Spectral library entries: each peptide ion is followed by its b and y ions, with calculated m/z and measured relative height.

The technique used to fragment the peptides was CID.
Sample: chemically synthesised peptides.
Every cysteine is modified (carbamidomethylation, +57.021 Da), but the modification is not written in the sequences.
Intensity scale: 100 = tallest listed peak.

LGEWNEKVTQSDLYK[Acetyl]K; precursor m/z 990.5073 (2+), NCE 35
#1 300.155;2 b3
#2 317.218;17 y2
#3 478.745;1 b8^2+
#4 480.282;18 y3
#5 486.235;3 b4
#6 512.769;1 y8^2+
#7 562.303;2 y9^2+
#8 593.366;40 y4
#9 600.278;5 b5
#10 690.872;4 y11^2+
#11 694.328;6 b12^2+
#12 708.393;11 y5
#13 729.320;14 b6
#14 747.894;12 y12^2+
#15 750.870;2 b13^2+
#16 795.425;37 y6
#17 832.402;10 b14^2+
#18 840.933;54 y13^2+
#19 857.415;14 b7
#20 905.455;16 y14^2+
#21 917.455;10 b15^2+
#22 923.483;16 y7
#23 933.965;7 y15^2+
#24 956.484;51 b8
#25 1024.531;100 y8
#26 1057.531;11 b9
#27 1123.599;52 y9
#28 1185.590;22 b10
#29 1251.694;37 y10
#30 1272.622;5 b11
#31 1380.737;20 y11
#32 1387.649;39 b12
#33 1494.780;13 y12
#34 1500.733;11 b13
#35 1663.796;15 b14
#36 1680.859;11 y13
#37 1833.902;4 b15

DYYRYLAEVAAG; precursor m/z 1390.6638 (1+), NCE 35
#1 598.262;4 b4
#2 761.325;1 b5
#3 874.409;2 b6
#4 945.446;4 b7
#5 949.510;3 y9
#6 1074.489;23 b8
#7 1112.573;5 y10
#8 1173.557;4 b9
#9 1244.595;6 b10
#10 1275.637;100 y11
#11 1315.632;8 b11

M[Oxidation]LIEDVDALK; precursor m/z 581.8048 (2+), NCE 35
#1 260.197;4 y2
#2 261.127;29 b2
#3 330.682;2 y6^2+
#4 331.234;6 y3
#5 374.211;51 b3
#6 446.261;9 y4
#7 451.745;10 y8^2+
#8 503.253;9 b4
#9 545.329;14 y5
#10 618.280;4 b5
#11 660.356;21 y6
#12 717.349;3 b6
#13 789.399;100 y7
#14 832.376;5 b7
#15 902.483;91 y8
#16 903.413;34 b8
#17 1015.567;6 y9
#18 1016.497;10 b9

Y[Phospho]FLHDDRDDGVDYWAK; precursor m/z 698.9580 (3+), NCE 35
#1 218.150;5 y2
#2 284.150;3 y4^2+
#3 378.641;1 b5^2+
#4 391.105;11 b2
#5 404.229;6 y3
#6 419.708;3 y7^2+
#7 436.155;4 b6^2+
#8 477.222;8 y8^2+
#9 504.189;8 b3
#10 514.205;16 b7^2+
#11 534.735;49 y9^2+
#12 567.293;49 y4
#13 571.719;19 b8^2+
#14 612.786;15 y10^2+
#15 629.232;84 b9^2+
#16 641.248;42 b4
#17 657.743;30 b10^2+
#18 670.299;100 y11^2+
#19 682.320;43 y5
#20 707.277;6 b11^2+
#21 727.813;28 y12^2+
#22 756.275;47 b5
#23 764.791;85 b12^2+
#24 781.388;6 y6
#25 796.342;65 y13^2+
#26 838.409;43 y7
#27 846.322;33 b13^2+
#28 852.884;35 y14^2+
#29 871.302;14 b6
#30 926.418;17 y15^2+
#31 939.362;22 b14^2+
#32 953.436;22 y8
#33 974.881;50 b15^2+
#34 1068.463;16 y9
#35 1142.430;1 b8
#36 1224.564;2 y10
#37 1257.457;1 b9
#38 1314.479;1 b10
#39 1339.591;1 y11
#40 1528.574;3 b12

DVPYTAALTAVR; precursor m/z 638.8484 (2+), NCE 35
#1 274.187;1 y2
#2 345.224;3 y3
#3 446.272;6 y4
#4 531.801;100 y10^2+
#5 559.356;3 y5
#6 576.266;2 b5
#7 630.393;3 y6
#8 701.430;3 y7
#9 718.341;2 b7
#10 802.478;3 y8
#11 831.425;3 b8
#12 932.472;2 b9
#13 1062.594;5 y10
#14 1102.578;1 b11

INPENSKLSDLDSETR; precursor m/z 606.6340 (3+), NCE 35
#1 276.167;32 y2
#2 360.680;6 y6^2+
#3 392.203;11 b7^2+
#4 405.209;15 y3
#5 418.193;6 y7^2+
#6 448.745;27 b8^2+
#7 454.230;2 b4
#8 461.709;31 y8^2+
#9 492.241;100 y4
#10 518.251;10 y9^2+
#11 549.775;45 b10^2+
#12 568.273;4 b5
#13 582.299;6 y10^2+
#14 607.268;1 y5
#15 655.305;10 b6
#16 663.830;51 b12^2+
#17 707.346;19 b13^2+
#18 720.352;29 y6
#19 771.868;11 b14^2+
#20 783.400;27 b7
#21 795.884;2 y14^2+
#22 822.392;15 b15^2+
#23 835.379;26 y7
#24 852.905;1 y15^2+
#25 896.484;22 b8
#26 922.411;59 y8
#27 983.516;6 b9
#28 1035.495;1 y9
#29 1098.543;13 b10

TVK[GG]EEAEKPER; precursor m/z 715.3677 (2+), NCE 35
#1 401.214;40 y3
#2 429.719;1 y7^2+
#3 443.261;8 b3
#4 515.264;1 b8^2+
#5 529.309;39 y4
#6 563.791;2 b9^2+
#7 572.304;7 b4
#8 615.310;100 y9^2+
#9 628.312;2 b10^2+
#10 658.352;21 y5
#11 664.844;9 y10^2+
#12 701.346;16 b5
#13 729.389;21 y6
#14 772.384;3 b6
#15 858.432;15 y7
#16 901.426;14 b7
#17 987.474;24 y8
#18 1029.521;8 b8
#19 1229.612;8 y9
#20 1255.616;3 b10

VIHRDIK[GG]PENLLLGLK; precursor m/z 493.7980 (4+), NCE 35
#1 147.113;1 y1
#2 213.160;4 b2
#3 215.655;3 y4^2+
#4 260.197;1 y2
#5 272.197;6 y5^2+
#6 311.177;1 b5^2+
#7 317.218;25 y3
#8 328.739;4 y6^2+
#9 350.219;1 b3
#10 358.545;2 b8^3+
#11 367.719;2 b6^2+
#12 385.760;3 y7^2+
#13 401.560;6 b9^3+
#14 430.302;100 y4
#15 439.574;14 b10^3+
#16 451.282;1 y11^3+
#17 477.269;60 b11^3+
#18 506.320;79 b4
#19 514.963;46 b12^3+
#20 541.658;2 y13^3+
#21 543.386;76 y5
#22 552.658;20 b13^3+
#23 571.665;2 b14^3+
#24 587.344;48 y14^3+
#25 601.836;11 b9^2+
#26 609.360;6 b15^3+
#27 619.877;7 y10^2+
#28 621.347;1 b5
#29 625.039;5 y15^3+
#30 656.471;8 y6
#31 658.857;20 b10^2+
#32 676.419;2 y11^2+
#33 715.399;46 b11^2+
#34 734.431;3 b6
#35 770.513;3 y7
#36 771.941;24 b12^2+
#37 856.994;2 b14^2+
#38 976.569;1 b7

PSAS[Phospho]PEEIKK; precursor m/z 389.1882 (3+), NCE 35
#1 147.113;9 y1
#2 185.092;3 b2
#3 194.650;6 y3^2+
#4 259.171;9 y4^2+
#5 275.208;6 y2
#6 372.219;100 y6^2+
#7 423.128;6 b4
#8 491.236;9 y8^2+
#9 517.334;25 y4
#10 534.752;28 y9^2+
#11 649.223;3 b6
#12 743.430;3 y6

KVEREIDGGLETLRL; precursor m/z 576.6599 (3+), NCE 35
#1 228.171;2 b2
#2 288.203;5 y2
#3 316.192;1 y5^2+
#4 321.682;2 b5^2+
#5 357.213;2 b3
#6 372.734;2 y6^2+
#7 378.224;5 b6^2+
#8 401.287;8 y3
#9 429.756;1 y8^2+
#10 435.738;34 b7^2+
#11 464.248;4 b8^2+
#12 487.269;2 y9^2+
#13 492.759;11 b9^2+
#14 502.335;36 y4
#15 513.314;2 b4
#16 543.811;2 y10^2+
#17 549.301;38 b10^2+
#18 613.822;13 b11^2+
#19 631.377;53 y5
#20 642.357;2 b5
#21 664.346;3 b12^2+
#22 686.383;5 y12^2+
#23 720.888;2 b13^2+
#24 744.461;9 y6
#25 750.904;45 y13^2+
#26 755.441;4 b6
#27 798.939;21 b14^2+
#28 800.439;100 y14^2+
#29 801.483;26 y7
#30 858.504;27 y8
#31 870.468;4 b7
#32 927.489;1 b8
#33 973.531;5 y9
#34 984.511;4 b9
#35 1097.595;1 b10

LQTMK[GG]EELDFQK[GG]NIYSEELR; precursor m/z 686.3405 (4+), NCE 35
#1 242.150;8 b2
#2 288.203;5 y2
#3 317.164;3 y5^2+
#4 343.198;3 b3
#5 398.695;8 y6^2+
#6 417.246;5 y3
#7 455.237;2 y7^2+
#8 474.238;4 b4
#9 487.734;3 b7^2+
#10 512.259;3 y8^2+
#11 514.263;1 y11^3+
#12 544.276;6 b8^2+
#13 546.288;13 y4
#14 573.951;2 b12^3+
#15 590.300;1 y13^3+
#16 601.790;10 b9^2+
#17 611.965;9 b13^3+
#18 633.320;69 y5
#19 649.660;29 b14^3+
#20 675.324;2 b10^2+
#21 676.329;3 y15^3+
#22 697.357;3 y10^2+
#23 704.014;8 b15^3+
#24 716.376;3 b5
#25 733.025;7 b16^3+
#26 739.353;8 b11^2+
#27 757.041;5 y16^3+
#28 770.891;19 y11^2+
#29 776.039;2 b17^3+
#30 796.384;60 y6
#31 800.721;14 y17^3+
#32 819.053;5 b18^3+
#33 828.405;50 y12^2+
#34 834.404;100 y18^3+
#35 845.419;4 b6
#36 860.422;9 b12^2+
#37 877.090;4 y19^3+
#38 884.947;14 y13^2+
#39 909.468;4 y7
#40 917.444;28 b13^2+
#41 949.468;2 y14^2+
#42 974.461;25 b7
#43 1023.511;3 y8
#44 1055.517;5 b15^2+
#45 1087.545;2 b8
#46 1135.058;1 y16^2+
#47 1202.572;1 b9

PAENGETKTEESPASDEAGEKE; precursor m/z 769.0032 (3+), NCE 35
#1 276.155;7 y2
#2 298.140;11 b3
#3 405.198;4 y3
#4 412.183;6 b4
#5 462.219;8 y4
#6 464.722;2 b9^2+
#7 468.201;2 y9^2+
#8 469.204;3 b5
#9 516.728;38 y10^2+
#10 529.243;6 b10^2+
#11 533.257;20 y5
#12 560.244;13 y11^2+
#13 593.765;14 b11^2+
#14 598.247;15 b6
#15 624.765;6 y12^2+
#16 637.281;20 b12^2+
#17 662.299;25 y6
#18 685.807;9 b13^2+
#19 689.286;2 y13^2+
#20 699.294;10 b7
#21 721.326;20 b14^2+
#22 739.810;3 y14^2+
#23 777.326;9 y7
#24 803.858;5 y15^2+
#25 822.355;29 b16^2+
#26 827.389;12 b8
#27 854.381;31 y16^2+
#28 864.358;35 y8
#29 886.876;14 b17^2+
#30 918.903;6 y17^2+
#31 922.395;12 b18^2+
#32 928.437;3 b9
#33 935.395;19 y9
#34 947.413;41 y18^2+
#35 950.906;6 b19^2+
#36 1004.435;57 y19^2+
#37 1015.427;42 b20^2+
#38 1032.448;100 y10
#39 1057.480;6 b10
#40 1068.956;77 y20^2+
#41 1079.475;14 b21^2+
#42 1104.475;44 y21^2+
#43 1119.480;33 y11
#44 1186.522;11 b11
#45 1248.523;12 y12
#46 1273.554;25 b12
#47 1377.565;5 y13
#48 1478.613;4 y14

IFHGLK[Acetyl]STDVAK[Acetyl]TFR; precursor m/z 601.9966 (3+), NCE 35
#1 175.119;1 y1
#2 199.613;1 b3^2+
#3 212.121;2 y3^2+
#4 284.666;2 b5^2+
#5 297.174;6 y4^2+
#6 322.187;28 y2
#7 332.692;10 y5^2+
#8 369.719;11 b6^2+
#9 382.227;15 y6^2+
#10 398.219;2 b3
#11 413.235;3 b7^2+
#12 423.235;51 y3
#13 439.740;7 y7^2+
#14 455.240;3 b4
#15 463.758;10 b8^2+
#16 490.264;15 y8^2+
#17 521.272;53 b9^2+
#18 533.780;9 y9^2+
#19 568.324;11 b5
#20 570.806;55 b10^2+
#21 593.341;77 y4
#22 618.833;2 y10^2+
#23 664.378;100 y5
#24 675.375;1 y11^2+
#25 691.377;36 b12^2+
#26 703.886;2 y12^2+
#27 738.430;16 b6
#28 741.901;24 b13^2+
#29 763.446;27 y6
#30 772.415;3 y13^2+
#31 815.435;8 b14^2+
#32 825.462;7 b7
#33 845.949;3 y14^2+
#34 878.473;21 y7
#35 926.509;4 b8
#36 979.521;3 y8
#37 1041.536;16 b9
#38 1066.553;4 y9
#39 1140.605;9 b10
#40 1211.642;3 b11

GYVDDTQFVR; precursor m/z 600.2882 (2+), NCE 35
#1 175.119;8 y1
#2 221.092;18 b2
#3 274.187;12 y2
#4 320.160;22 b3
#5 421.256;23 y3
#6 435.187;10 b4
#7 440.712;3 y7^2+
#8 490.246;62 y8^2+
#9 549.314;19 y4
#10 550.214;25 b5
#11 571.777;9 y9^2+
#12 650.362;19 y5
#13 651.262;13 b6
#14 765.389;26 y6
#15 779.321;38 b7
#16 880.416;100 y7
#17 926.389;10 b8
#18 979.484;38 y8
#19 1025.457;34 b9